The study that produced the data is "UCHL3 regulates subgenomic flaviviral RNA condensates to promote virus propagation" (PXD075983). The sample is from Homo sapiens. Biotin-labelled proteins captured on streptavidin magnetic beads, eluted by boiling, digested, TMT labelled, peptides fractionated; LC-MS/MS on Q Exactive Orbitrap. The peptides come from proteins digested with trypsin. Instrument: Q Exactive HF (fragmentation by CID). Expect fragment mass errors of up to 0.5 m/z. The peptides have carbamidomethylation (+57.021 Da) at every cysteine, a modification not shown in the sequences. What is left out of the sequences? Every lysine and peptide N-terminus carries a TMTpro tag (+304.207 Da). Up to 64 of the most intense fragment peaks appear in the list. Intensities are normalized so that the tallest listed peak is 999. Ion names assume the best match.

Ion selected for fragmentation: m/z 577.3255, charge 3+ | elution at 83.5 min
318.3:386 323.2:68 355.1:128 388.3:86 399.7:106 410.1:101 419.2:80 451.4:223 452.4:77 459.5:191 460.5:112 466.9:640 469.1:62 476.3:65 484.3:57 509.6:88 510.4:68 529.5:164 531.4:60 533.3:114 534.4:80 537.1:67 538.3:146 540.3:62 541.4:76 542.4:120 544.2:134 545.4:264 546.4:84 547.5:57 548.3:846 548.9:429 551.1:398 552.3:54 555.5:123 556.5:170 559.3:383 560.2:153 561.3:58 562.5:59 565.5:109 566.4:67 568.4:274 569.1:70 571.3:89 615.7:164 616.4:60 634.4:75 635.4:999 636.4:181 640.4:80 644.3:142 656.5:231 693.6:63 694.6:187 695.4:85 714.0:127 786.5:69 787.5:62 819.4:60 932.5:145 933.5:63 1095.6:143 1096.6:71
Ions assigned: 451.4 = y1 +K, 538.3 = y2 +S, 635.4 = y3 +P, 318.3 = y3++, 399.7 = y4++ +Y, 819.4 = b5, 410.1 = b5++, 932.5 = b6 +I, 466.9 = b6++, 1095.6 = b7 +Y, 548.3 = b7++, 640.4 = b9++ +PS, 555.5 = y7-H2O++, 571.3 = prec-H2O+++, 452.4 = y1 iso1, 636.4 = y3 iso1, 933.5 = b6 iso1, 1096.6 = b7 iso1
Ranked matches:
1) SNPTDIYPSK, confident
Mods: only the fixed ones
Molecular formula: C65[13C]14H126N14[15N]4O24
Mass error: +0.2 ppm
Intensity explained: 44%
Source protein: Tuberin (TSC2, P49815)
Location: 1730-1739
Precursor neutral mass: 1728.955 Da